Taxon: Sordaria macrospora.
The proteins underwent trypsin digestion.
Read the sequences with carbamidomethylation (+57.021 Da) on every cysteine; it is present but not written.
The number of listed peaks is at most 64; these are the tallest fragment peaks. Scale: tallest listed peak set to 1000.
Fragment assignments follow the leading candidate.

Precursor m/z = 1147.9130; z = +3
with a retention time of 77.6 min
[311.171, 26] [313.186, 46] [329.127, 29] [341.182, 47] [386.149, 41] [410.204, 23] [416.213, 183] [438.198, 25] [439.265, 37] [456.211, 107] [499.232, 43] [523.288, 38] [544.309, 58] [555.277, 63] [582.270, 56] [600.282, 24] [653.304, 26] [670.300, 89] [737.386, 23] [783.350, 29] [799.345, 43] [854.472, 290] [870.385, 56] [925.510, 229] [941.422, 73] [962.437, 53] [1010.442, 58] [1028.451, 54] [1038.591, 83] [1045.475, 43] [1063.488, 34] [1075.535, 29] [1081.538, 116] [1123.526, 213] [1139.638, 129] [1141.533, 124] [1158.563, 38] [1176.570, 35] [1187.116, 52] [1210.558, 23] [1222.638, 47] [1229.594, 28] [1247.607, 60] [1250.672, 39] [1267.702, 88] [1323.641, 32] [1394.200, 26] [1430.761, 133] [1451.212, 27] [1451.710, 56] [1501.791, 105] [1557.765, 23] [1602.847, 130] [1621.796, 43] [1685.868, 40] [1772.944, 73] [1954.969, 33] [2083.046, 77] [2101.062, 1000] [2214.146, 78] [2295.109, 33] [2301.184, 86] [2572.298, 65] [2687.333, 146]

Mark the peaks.
416.213 (y4), 544.309 (y5 +K), 854.472 (y8 +PNV), 925.510 (y9 +A), 1038.591 (y10 +I), 1139.638 (y11 +T), 1267.702 (y12 +Q), 1430.761 (y13 +Y), 1501.791 (y14 +A), 1602.847 (y15 +T), 1772.944 (y17 +GL), 2101.062 (y20 +PCA), 2214.146 (y21 +I), 2301.184 (y22 +S), 2572.298 (y25 +EAA), 2687.333 (y26 +D), 1451.212 (y28 2+ +DV), 1141.533 (b12), 313.186 (y6-H2O 2+), 1250.672 (y12-NH3), 2083.046 (y20-H2O), 523.288 (b6-H2O), 737.386 (b8-H2O), 1123.526 (b12-H2O), 1210.558 (b13-H2O), 1323.641 (b14-H2O), 311.171 (int. PNV), 329.127 (int. PCA), 341.182 (int. PSGV), 386.149 (int. PCAG), 439.265 (int. PNVK), 456.211 (int. PSGVD), 499.232 (int. PCAGL), 555.277 (int. PSGVDV), 600.282 (int. PCAGLT), 1451.710 (y28 2+ isotope)

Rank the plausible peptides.
SLPSGVDVDEAASIPCAGLTAYQTIAPNVKPGDK
Conf.: very high, 99%

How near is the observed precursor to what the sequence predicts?
By calculation the m/z is 1147.9117, which means an error of +1.1 ppm.

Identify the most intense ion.
That's y20 at m/z 2101.062, in other words the last 20 residues (PCAGLTAYQTIAPNVKPGDK), charge 1+.